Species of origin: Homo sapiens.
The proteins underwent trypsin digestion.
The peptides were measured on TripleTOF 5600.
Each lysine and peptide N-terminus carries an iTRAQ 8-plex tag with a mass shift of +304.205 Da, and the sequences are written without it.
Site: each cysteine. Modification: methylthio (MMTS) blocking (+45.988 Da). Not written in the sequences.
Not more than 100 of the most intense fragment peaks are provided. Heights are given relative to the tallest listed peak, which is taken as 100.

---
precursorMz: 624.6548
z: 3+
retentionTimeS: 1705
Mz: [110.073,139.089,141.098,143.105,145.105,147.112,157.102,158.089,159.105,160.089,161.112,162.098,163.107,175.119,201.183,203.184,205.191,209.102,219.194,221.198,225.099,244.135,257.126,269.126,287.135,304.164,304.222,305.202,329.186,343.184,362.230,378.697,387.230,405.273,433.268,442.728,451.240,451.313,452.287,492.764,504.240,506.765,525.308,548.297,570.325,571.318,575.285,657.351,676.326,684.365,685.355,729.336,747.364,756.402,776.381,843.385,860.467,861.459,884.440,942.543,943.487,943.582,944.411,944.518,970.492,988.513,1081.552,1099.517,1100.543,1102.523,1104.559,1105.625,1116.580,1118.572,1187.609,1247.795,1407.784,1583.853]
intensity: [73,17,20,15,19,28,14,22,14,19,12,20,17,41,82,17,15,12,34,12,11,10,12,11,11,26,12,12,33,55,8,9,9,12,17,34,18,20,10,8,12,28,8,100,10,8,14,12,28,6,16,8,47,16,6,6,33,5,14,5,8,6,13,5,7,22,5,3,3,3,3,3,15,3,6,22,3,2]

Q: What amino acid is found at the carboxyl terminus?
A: It is arginine (R).

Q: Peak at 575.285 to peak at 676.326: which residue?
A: The two peaks differ by 101.041; this matches threonine (T), residue mass 101.048.

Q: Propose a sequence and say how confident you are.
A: QDHAQQLATAAEER
Match confidence: 99%
Next best: none in contention

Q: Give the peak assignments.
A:
immonium H 110.07
y1-NH3 158.09
y1 175.12
int(HA) 209.10
int(QQ) 257.13
y2-NH3 287.14
y2 304.16
b3++ 343.18
b4++ 378.70
a1 405.27
b1 433.27
b5++ 442.73
y4 504.24
b6++ 506.77
b2 548.30
y5 575.29
a3 657.35
y6 676.33
b3 685.36
y7 747.36
b4 756.40
b12-NH3++ 776.38
b5 884.44
y9-H2O 970.49
y9 988.51
y10-NH3 1099.52
y10 1116.58
y11 1187.61

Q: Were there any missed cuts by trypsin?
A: Count: 0.

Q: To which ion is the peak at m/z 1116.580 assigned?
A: The identity of the m/z 1116.580 peak is y10: the last 10 residues (QQLATAAEER), charge 1+.

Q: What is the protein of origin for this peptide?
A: Nuclear mitotic apparatus protein 1 (NUMA1, Q14980), residues 579 to 592.